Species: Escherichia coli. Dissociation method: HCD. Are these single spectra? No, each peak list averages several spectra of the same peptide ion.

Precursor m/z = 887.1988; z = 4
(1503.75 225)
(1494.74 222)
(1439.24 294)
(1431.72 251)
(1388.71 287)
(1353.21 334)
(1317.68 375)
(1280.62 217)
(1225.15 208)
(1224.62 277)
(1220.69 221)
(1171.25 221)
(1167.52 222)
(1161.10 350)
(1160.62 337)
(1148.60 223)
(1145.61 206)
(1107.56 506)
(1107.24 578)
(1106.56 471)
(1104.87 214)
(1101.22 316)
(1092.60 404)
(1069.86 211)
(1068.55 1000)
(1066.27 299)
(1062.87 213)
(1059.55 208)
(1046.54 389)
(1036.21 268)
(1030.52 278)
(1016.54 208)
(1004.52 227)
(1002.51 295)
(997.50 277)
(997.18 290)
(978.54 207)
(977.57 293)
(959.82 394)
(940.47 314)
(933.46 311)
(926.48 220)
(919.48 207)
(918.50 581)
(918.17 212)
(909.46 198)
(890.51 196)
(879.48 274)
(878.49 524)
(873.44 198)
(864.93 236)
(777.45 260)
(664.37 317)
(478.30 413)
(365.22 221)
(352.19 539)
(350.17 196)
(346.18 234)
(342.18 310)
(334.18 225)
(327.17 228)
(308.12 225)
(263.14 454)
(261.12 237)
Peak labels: y3 +FAK 365.22, y4 +L 478.30, y6 +AD 664.37, y7 +I 777.45, y8 +T 878.49, y9 +V 977.57, y10 +D 1092.60, y11 +K 1220.69, y16 2+ 940.47, y17 2+ +K 1004.52, y18 2+ +Q 1068.55, y20 2+ +AL 1160.62, y21 2+ +Q 1224.62, y22 2+ +W 1317.68, y23 2+ +A 1353.21, y24 2+ +A 1388.71, y25 2+ +T 1439.24, y25 3+ 959.82, y26 3+ +Q 1002.51, y27 3+ +T 1036.21, y18-H2O 2+ 1059.55, y26-NH3 2+ 1494.74, int(PTQ) 327.17, y20 2+ isotope 1161.10, y21 2+ isotope 1225.15
Rank 1: NIN[Deamidated]PTQTAAWQALQKHFDEMKDVTIADLFAK
Assignment confidence: moderate
Close rivals: N[Deamidated]INPTQTAAWQALQKHFDEMKDVTIADLFAK - very weak
Taxon: Escherichia coli